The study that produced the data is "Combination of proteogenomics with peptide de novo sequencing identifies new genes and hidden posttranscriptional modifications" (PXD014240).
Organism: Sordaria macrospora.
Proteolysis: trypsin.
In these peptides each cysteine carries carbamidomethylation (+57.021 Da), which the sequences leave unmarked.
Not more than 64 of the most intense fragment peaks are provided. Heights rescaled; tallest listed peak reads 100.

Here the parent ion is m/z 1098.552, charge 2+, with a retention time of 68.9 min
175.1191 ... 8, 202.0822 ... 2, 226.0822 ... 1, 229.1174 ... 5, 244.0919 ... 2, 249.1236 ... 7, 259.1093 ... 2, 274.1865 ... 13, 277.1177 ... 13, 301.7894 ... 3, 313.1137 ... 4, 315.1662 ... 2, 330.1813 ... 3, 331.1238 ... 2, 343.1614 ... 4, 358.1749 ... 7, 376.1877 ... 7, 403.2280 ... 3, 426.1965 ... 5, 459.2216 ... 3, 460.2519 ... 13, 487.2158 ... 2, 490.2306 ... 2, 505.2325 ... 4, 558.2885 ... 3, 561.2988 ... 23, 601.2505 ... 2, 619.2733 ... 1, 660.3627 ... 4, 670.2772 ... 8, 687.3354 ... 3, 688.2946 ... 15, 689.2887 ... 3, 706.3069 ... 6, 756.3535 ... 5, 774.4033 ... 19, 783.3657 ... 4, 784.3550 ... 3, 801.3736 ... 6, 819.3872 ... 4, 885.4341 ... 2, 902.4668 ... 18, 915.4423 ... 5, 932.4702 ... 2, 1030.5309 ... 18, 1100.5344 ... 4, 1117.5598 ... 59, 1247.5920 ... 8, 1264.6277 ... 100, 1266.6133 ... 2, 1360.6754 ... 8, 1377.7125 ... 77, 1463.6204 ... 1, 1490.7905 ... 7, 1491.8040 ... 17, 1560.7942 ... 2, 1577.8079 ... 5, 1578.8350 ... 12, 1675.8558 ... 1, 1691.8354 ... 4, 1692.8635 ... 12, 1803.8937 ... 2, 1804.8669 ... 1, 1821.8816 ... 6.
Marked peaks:
- 175.1191: y1 +R
- 274.1865: y2 +V
- 403.2280: y3 +E
- 460.2519: y4 +G
- 561.2988: y5 +T
- 660.3627: y6 +V
- 774.4033: y7 +N
- 902.4668: y8 +Q
- 1030.5309: y9 +Q
- 1117.5598: y10 +S
- 1264.6277: y11 +F
- 1377.7125: y12 +I
- 1490.7905: y13 +I
- 1577.8079: y14 +S
- 277.1177: b2 +EF
- 376.1877: b3 +V
- 505.2325: b4 +E
- 619.2733: b5 +N
- 706.3069: b6 +S
- 819.3872: b7 +I
- 932.4702: b8 +I
- 885.4341: y8-NH3
- 1100.5344: y10-NH3
- 1247.5920: y11-NH3
- 1360.6754: y12-NH3
- 1560.7942: y14-NH3
- 1803.8937: y16-NH3
- 259.1093: b2-H2O
- 358.1749: b3-H2O
- 487.2158: b4-H2O
- 688.2946: b6-H2O
- 801.3736: b7-H2O
- 915.4423: b8-NH3
- 249.1236: a2
- 202.0822: int. NS
- 226.0822: int. EN-H2O
- 229.1174: int. VE
- 244.0919: int. EN
- 313.1137: int. ENS-H2O
- 315.1662: int. NSI
- 331.1238: int. ENS
- 343.1614: int. VEN
- 490.2306: int. FVEN
Rank 1: EFVENSIIFSQQNVTGEVR (very high)
PTMs: none
Formula: C96H150N26O33
Theoretical neutral mass: 2195.0859 Da
Explained intensity: 83%
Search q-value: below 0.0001
Observed mass: 2195.089 Da
Order taken from the database: E1-F2